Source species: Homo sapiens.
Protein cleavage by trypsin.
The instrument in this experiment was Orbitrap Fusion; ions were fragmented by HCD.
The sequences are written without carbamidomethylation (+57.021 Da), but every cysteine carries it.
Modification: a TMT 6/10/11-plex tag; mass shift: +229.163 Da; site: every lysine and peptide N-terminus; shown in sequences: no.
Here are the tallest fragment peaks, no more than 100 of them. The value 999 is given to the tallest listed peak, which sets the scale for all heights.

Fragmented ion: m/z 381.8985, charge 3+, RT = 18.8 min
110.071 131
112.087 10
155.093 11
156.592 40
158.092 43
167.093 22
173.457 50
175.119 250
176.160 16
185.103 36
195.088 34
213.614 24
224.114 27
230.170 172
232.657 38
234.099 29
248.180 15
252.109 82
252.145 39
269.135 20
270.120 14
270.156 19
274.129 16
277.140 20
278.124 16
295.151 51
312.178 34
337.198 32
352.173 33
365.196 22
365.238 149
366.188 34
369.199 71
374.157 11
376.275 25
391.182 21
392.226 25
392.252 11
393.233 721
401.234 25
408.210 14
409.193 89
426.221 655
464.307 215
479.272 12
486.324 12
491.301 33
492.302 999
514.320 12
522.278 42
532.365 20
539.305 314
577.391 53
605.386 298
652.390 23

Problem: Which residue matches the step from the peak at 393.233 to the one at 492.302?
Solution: Gap of 99.069 observed, consistent with residue mass 99.068 for valine (V).

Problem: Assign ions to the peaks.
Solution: Imm-H (110.071); Imm-R-17 (112.087); y_2^2 (156.592); y_1-17 (158.092); internal-GH-28 (167.093); y_1 (175.119); y_3^2 (185.103); internal-GH (195.088); y_4^2 (213.614); tag ion (230.170); internal-GGH (252.109); y_5^2 (270.156); y_2-17 (295.151); y_2 (312.178); y_3-17 (352.173); internal-LGGH (365.196); a_1 (365.238); y_3 (369.199); b_1 (393.233); y_4-18 (408.210); y_4-17 (409.193); y_4 (426.221); a_2 (464.307); b_2 (492.302); y_5-17 (522.278); y_5 (539.305); a_3 (577.391); b_3 (605.386); y_6 (652.390)

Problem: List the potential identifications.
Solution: YVILGGHR 0.99

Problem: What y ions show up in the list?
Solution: y1, y2, y3, y4, y5 and y6.